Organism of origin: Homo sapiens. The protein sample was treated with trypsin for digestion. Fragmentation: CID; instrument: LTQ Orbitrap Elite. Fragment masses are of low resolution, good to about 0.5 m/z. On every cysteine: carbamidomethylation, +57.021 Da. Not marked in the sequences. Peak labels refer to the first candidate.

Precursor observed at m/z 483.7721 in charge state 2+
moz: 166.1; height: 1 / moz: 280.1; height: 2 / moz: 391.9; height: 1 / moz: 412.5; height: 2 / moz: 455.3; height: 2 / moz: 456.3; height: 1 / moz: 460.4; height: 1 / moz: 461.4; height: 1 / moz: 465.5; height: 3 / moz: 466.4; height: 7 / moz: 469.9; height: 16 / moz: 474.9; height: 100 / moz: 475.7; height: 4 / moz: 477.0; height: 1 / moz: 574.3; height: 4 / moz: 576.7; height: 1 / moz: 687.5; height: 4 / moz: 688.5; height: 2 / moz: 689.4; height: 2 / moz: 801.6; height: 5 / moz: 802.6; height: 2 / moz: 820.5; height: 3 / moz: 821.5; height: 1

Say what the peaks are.
574.3 y5; 687.5 y6; 801.6 y7; 166.1 b1; 280.1 b2; 820.5 b7; 689.4 b6-H2O; 474.9 parent-H2O 2+; 688.5 y6 isotope; 821.5 b7 isotope

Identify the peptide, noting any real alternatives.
{"[Formyl]-HNLNSLIK": "90%"}

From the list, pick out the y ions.
y5, y6 and y7.

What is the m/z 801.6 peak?
m/z 801.6 represents y7, namely the last 7 residues (NLNSLIK), charge 1+.

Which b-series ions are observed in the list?
b1, b2 and b7.